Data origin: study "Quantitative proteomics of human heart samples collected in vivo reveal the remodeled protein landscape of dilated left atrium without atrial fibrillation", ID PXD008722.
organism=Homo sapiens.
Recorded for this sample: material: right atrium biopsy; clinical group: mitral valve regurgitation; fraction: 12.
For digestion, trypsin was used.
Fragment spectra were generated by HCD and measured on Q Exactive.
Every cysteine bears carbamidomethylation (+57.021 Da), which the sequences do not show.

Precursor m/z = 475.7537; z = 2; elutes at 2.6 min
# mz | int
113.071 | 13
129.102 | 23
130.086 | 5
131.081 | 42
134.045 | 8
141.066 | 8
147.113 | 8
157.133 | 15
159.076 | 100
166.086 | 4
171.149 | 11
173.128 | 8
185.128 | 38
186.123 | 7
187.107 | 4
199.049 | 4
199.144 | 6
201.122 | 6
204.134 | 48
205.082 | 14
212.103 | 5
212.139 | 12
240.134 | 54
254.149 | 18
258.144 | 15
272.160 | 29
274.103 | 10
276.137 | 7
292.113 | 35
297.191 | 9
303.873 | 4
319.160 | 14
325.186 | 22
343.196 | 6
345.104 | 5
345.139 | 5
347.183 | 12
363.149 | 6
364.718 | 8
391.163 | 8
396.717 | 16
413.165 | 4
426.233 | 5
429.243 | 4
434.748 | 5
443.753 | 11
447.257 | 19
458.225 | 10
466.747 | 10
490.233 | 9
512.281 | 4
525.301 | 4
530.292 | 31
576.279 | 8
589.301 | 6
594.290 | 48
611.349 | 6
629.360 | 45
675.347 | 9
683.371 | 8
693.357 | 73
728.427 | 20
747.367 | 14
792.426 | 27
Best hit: GTVVM(+15.99)KDGK (99%)
PTMs: oxidation on M5
Precursor mass error: +2.7 ppm
Intensity explained: 71%
Bonds covered: 7 of 8
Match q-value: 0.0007
From protein: NAD(P) transhydrogenase, mitochondrial (NNT, Q13423)
Order not fixed by the main ion series: G1-T2
Ion assignments:
129.102,y1-H2O
130.086,y1-NH3
131.081,a2
141.066,b2-H2O
147.113,y1
159.076,b2
171.149,int VV-CO
173.128,int TV-CO
186.123,y2-H2O
187.107,y2-NH3
199.144,int VV
201.122,int TV
204.134,y2
240.134,b3-H2O
258.144,b3
276.137,int M(+15.99)K
319.160,y3
347.183,y6^2
364.718,y7-CH4SO^2
391.163,int M(+15.99)KD
396.717,y7^2
429.243,y4-H2O
443.753,prec-CH4SO^2
447.257,y4
466.747,prec-H2O^2
490.233,int VM(+15.99)KD
530.292,y5-CH4SO
576.279,y5-H2O
594.290,y5
629.360,y6-CH4SO
675.347,y6-H2O
683.371,b7-CH4SO
693.357,y6
728.427,y7-CH4SO
747.367,b7
792.426,y7